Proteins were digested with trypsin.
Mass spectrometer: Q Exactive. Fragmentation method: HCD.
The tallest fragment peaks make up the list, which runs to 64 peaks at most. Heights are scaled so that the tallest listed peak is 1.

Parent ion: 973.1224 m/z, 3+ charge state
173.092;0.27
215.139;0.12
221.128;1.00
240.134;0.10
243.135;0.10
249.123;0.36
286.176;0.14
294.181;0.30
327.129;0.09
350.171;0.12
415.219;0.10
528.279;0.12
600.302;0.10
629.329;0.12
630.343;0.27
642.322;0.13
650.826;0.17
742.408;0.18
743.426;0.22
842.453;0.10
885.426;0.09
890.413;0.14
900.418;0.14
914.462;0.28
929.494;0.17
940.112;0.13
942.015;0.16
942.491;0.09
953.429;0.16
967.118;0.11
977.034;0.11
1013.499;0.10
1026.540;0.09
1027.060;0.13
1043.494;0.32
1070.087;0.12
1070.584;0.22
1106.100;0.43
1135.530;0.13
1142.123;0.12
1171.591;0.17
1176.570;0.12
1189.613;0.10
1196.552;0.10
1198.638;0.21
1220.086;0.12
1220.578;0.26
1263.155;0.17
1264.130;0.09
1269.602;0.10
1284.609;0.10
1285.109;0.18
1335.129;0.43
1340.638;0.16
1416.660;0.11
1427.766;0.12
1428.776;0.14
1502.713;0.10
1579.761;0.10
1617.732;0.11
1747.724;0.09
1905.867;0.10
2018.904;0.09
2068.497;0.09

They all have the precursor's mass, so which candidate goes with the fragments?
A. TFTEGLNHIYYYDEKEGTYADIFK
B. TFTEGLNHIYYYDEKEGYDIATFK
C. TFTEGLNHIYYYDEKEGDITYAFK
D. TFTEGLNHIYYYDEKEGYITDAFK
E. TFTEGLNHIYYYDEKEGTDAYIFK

C

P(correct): 99%
What each peak is: [(215.139, "internal-IT"), (221.128, "a2"), (249.123, "b2"), (294.181, "y2"), (350.171, "b3"), (528.279, "y4"), (629.329, "y5"), (642.322, "y11-NH3^2"), (650.826, "y11^2"), (742.408, "y6"), (890.413, "y22^3"), (900.418, "b8"), (914.462, "y8"), (967.118, "parent-H2O^3"), (1013.499, "b9"), (1043.494, "y9"), (1171.591, "y10"), (1176.570, "b10"), (1220.086, "y20^2"), (1220.578, "y20^2+i"), (1284.609, "y21^2"), (1285.109, "y21^2+i"), (1335.129, "y22^2"), (1502.713, "b12"), (1617.732, "b13")]